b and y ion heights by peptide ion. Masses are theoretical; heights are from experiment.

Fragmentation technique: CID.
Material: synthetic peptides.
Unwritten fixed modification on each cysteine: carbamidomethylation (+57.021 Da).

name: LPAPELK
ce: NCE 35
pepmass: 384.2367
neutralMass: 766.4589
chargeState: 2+
msms:
  - [147.113, 1, "y1"]
  - [211.144, 8, "b2"]
  - [243.650, 1, "y4²⁺"]
  - [260.197, 23, "y2"]
  - [279.168, 2, "y5²⁺"]
  - [282.181, 3, "b3"]
  - [327.695, 100, "y6²⁺"]
  - [379.234, 1, "b4"]
  - [389.239, 1, "y3"]
  - [486.292, 9, "y4"]
  - [508.277, 19, "b5"]
  - [557.329, 26, "y5"]
  - [621.361, 2, "b6"]
  - [654.382, 23, "y6"]

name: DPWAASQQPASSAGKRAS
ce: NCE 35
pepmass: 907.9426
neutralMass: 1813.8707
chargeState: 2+
msms:
  - [333.188, 1, "y3"]
  - [399.166, 2, "b3"]
  - [461.283, 1, "y4"]
  - [466.251, 1, "y10²⁺"]
  - [470.203, 2, "b4"]
  - [518.305, 2, "y5"]
  - [530.281, 1, "y11²⁺"]
  - [541.241, 3, "b5"]
  - [589.342, 2, "y6"]
  - [594.310, 1, "y12²⁺"]
  - [628.273, 2, "b6"]
  - [637.826, 1, "y13²⁺"]
  - [673.345, 2, "y14²⁺"]
  - [676.374, 2, "y7"]
  - [708.863, 6, "y15²⁺"]
  - [756.331, 2, "b7"]
  - [763.406, 3, "y8"]
  - [801.903, 9, "y16²⁺"]
  - [819.903, 2, "b16²⁺"]
  - [834.443, 1, "y9"]
  - [850.429, 100, "y17²⁺"]
  - [855.421, 5, "b17²⁺"]
  - [884.390, 5, "b8"]
  - [931.496, 22, "y10"]
  - [981.442, 1, "b9"]
  - [1052.480, 1, "b10"]
  - [1059.554, 5, "y11"]
  - [1139.512, 1, "b11"]
  - [1187.613, 2, "y12"]
  - [1226.544, 1, "b12"]
  - [1274.645, 7, "y13"]
  - [1297.581, 1, "b13"]
  - [1345.682, 5, "y14"]
  - [1354.602, 1, "b14"]
  - [1416.719, 3, "y15"]
  - [1482.697, 1, "b15"]
  - [1602.798, 1, "y16"]
  - [1638.798, 1, "b16"]

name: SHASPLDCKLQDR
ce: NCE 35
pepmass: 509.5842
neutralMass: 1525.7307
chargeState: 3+
msms:
  - [175.119, 5, "y1"]
  - [225.098, 29, "b2"]
  - [240.614, 1, "b5²⁺"]
  - [266.148, 1, "y4²⁺"]
  - [290.146, 2, "y2"]
  - [296.135, 9, "b3"]
  - [297.156, 2, "b6²⁺"]
  - [330.195, 2, "y5²⁺"]
  - [354.669, 1, "b7²⁺"]
  - [383.167, 6, "b4"]
  - [410.211, 100, "y6²⁺"]
  - [418.204, 8, "y3"]
  - [467.724, 5, "y7²⁺"]
  - [524.266, 1, "y8²⁺"]
  - [531.289, 20, "y4"]
  - [555.274, 2, "b10²⁺"]
  - [572.793, 30, "y9²⁺"]
  - [593.304, 3, "b6"]
  - [616.309, 39, "y10²⁺"]
  - [619.303, 1, "b11²⁺"]
  - [651.827, 90, "y11²⁺"]
  - [659.383, 3, "y5"]
  - [676.817, 14, "b12²⁺"]
  - [708.331, 33, "b7"]
  - [720.357, 1, "y12²⁺"]
  - [819.414, 3, "y6"]
  - [868.362, 5, "b8"]
  - [934.441, 1, "y7"]
  - [996.457, 1, "b9"]
  - [1047.525, 1, "y8"]
  - [1144.578, 1, "y9"]
  - [1231.610, 1, "y10"]
  - [1237.599, 1, "b11"]

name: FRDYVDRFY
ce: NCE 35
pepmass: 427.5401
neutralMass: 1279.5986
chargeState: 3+
msms:
  - [152.592, 1, "b2²⁺"]
  - [182.081, 5, "y1"]
  - [210.106, 1, "b3²⁺"]
  - [243.129, 1, "y3²⁺"]
  - [291.637, 1, "b4²⁺"]
  - [304.177, 1, "b2"]
  - [329.150, 3, "y2"]
  - [341.171, 38, "b5²⁺"]
  - [350.177, 11, "y5²⁺"]
  - [398.685, 7, "b6²⁺"]
  - [419.204, 5, "b3"]
  - [431.708, 1, "y6²⁺"]
  - [476.735, 4, "b7²⁺"]
  - [485.251, 5, "y3"]
  - [489.222, 1, "y7²⁺"]
  - [567.272, 1, "y8²⁺"]
  - [582.267, 34, "b4"]
  - [600.278, 100, "y4"]
  - [681.336, 4, "b5"]
  - [699.346, 4, "y5"]
  - [796.362, 1, "b6"]
  - [862.409, 1, "y6"]